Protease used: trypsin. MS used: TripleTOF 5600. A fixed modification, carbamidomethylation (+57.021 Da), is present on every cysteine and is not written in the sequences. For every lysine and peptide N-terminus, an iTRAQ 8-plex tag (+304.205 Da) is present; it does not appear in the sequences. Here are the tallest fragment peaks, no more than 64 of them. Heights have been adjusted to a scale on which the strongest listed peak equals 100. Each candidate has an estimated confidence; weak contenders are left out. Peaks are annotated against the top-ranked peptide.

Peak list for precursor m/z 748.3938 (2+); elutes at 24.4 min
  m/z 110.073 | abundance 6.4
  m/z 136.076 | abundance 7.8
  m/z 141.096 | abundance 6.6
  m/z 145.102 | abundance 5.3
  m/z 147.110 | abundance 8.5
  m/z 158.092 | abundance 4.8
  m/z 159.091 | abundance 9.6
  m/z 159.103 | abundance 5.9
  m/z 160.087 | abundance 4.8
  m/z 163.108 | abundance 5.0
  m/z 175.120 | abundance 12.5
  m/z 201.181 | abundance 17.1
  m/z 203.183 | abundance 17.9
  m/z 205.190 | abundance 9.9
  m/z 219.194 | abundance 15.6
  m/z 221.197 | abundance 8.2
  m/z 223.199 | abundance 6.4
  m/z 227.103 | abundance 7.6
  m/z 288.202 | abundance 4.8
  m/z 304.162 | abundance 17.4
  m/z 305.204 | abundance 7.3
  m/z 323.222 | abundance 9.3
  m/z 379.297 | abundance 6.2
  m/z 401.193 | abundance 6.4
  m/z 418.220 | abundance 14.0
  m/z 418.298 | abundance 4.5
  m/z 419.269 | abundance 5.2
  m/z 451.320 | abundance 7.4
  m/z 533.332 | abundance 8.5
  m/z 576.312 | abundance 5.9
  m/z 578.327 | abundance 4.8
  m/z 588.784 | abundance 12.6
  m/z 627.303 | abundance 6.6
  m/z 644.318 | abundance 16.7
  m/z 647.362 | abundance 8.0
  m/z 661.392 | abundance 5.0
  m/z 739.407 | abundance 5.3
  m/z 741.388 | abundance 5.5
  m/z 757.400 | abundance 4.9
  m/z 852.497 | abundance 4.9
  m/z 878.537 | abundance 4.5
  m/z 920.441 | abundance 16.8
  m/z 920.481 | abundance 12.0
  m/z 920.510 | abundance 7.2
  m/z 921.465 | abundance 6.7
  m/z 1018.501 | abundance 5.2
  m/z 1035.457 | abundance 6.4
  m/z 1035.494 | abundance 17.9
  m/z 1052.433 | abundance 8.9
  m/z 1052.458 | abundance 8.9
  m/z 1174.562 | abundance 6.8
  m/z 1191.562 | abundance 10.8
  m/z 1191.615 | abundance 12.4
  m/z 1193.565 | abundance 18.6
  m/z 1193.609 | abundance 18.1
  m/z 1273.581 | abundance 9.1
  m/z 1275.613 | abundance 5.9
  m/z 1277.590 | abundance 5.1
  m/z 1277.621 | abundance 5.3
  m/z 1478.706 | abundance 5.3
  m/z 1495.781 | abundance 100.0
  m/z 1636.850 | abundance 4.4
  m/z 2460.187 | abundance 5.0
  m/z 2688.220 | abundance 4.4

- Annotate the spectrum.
  y1	175.12
y3	418.22
y5	644.32
y6	757.40
y8	1035.49
b3	739.41
b4	852.50
y1-NH3	158.09
y3-NH3	401.19
immonium Y	136.08
immonium W	159.09

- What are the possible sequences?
  RDYLPEWGR, probability 0.99

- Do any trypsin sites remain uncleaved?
  1 skipped, after R1.

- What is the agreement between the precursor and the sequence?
  Theory gives m/z 748.4016; the error is then -10.4 ppm.

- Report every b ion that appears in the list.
  b3 and b4.

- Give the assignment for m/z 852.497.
  m/z 852.497 represents b4, namely the first 4 residues (RDYL), charge 1+.